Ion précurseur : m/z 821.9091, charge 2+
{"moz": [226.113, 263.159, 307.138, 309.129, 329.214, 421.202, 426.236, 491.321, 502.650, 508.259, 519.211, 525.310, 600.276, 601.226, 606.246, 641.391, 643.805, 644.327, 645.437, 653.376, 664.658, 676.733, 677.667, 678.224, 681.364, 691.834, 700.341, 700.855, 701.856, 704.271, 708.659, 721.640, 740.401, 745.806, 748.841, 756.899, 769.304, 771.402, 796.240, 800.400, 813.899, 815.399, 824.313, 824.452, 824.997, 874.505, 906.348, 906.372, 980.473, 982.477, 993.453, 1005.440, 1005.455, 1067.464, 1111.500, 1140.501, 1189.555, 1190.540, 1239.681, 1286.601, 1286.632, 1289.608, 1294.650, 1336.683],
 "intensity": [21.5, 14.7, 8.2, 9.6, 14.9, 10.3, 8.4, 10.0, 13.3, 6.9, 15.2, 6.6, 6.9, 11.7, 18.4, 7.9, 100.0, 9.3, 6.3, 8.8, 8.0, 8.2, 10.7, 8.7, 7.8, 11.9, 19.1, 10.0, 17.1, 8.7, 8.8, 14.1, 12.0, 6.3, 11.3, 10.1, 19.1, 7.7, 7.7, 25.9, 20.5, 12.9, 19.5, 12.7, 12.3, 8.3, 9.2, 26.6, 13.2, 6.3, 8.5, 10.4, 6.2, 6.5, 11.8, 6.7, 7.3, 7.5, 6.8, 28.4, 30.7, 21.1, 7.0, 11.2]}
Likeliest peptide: (carb)-SIIPAIVHYSPDC(cam)K
Est. probability: 85%
Monoisotopic mass: 1641.8185 Da
Precursor mass error: -9.0 ppm
Bonds covered: 11 of 13
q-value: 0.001
Neutral mass: 1641.804 Da
Residues whose order the peaks leave open: P11-D12, C13-K14
Interpreted peaks: 226.113 is b2-H2O; 307.138 is y2; 329.214 is a3; 519.211 is y4; 525.310 is b5; 606.246 is y5; 643.805 is y11++; 681.364 is internal PAIVHY; 691.834 is y12-NH3++; 700.341 is y12++; 756.899 is y13++; 769.304 is y6; 874.505 is b8; 906.372 is y7; 1005.440 is y8; 1189.555 is y10; 1286.632 is y11; 1336.683 is b12

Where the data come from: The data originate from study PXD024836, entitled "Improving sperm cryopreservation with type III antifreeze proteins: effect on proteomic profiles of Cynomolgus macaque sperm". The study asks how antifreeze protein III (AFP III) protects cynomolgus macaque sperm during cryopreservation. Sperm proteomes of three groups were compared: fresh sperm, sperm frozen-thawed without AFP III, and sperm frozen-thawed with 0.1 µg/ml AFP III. Sample conditions: organism: Macaca fascicularis; material: sperm. Protease used: trypsin. Mass spectrometer used: timsTOF Pro.